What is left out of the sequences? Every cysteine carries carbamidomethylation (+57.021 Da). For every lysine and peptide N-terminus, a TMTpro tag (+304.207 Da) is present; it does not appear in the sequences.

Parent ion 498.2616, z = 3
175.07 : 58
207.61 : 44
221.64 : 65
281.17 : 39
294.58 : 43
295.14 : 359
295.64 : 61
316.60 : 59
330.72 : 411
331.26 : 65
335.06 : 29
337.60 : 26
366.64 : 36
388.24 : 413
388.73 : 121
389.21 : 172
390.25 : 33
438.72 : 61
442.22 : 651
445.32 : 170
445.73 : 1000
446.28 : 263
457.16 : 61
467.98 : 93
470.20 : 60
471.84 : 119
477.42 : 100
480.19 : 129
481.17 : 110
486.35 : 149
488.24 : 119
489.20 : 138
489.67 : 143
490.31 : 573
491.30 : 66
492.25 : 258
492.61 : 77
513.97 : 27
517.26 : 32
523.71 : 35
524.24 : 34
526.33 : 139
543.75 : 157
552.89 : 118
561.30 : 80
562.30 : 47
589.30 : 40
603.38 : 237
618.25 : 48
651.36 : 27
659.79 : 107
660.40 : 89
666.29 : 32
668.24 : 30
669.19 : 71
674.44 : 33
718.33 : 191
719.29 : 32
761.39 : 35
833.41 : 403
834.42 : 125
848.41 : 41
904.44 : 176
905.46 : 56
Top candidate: HFADDLTVDR
Estimated probability: 99%
Runners-up: nothing close
PTMs: only the fixed ones | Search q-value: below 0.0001 | Species: Streptomyces formicae | Order not shown by the fragments: V8-D9
Assignments: 175.07 [y1] | 389.21 [y3] | 490.31 [y4] | 603.38 [y5] | 718.33 [y6] | 833.41 [y7] | 904.44 [y8] | 526.33 [y9^2] | 442.22 [b1] | 221.64 [b1^2] | 589.30 [b2] | 295.14 [b2^2] | 660.40 [b3] | 330.72 [b3^2] | 388.24 [b4^2] | 445.73 [b5^2] | 552.89 [b7^2] | 659.79 [b9^2] | 543.75 [b7-H2O^2] | 561.30 [a2] | 492.25 [p-H2O^3] | 390.25 [y3 13C] | 491.30 [y4 13C] | 719.29 [y6 13C] | 834.42 [y7 13C] | 905.46 [y8 13C]

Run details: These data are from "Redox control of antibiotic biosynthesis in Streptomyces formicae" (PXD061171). The sample analysed here came from Streptomyces formicae. Sample details: material: whole-cell biomass; medium: SFM agar; time: 5 days growth. The protein sample was treated with trypsin for digestion. Precursors were fragmented using CID; instrument: Orbitrap Eclipse. Expect fragment mass errors of up to 0.5 m/z.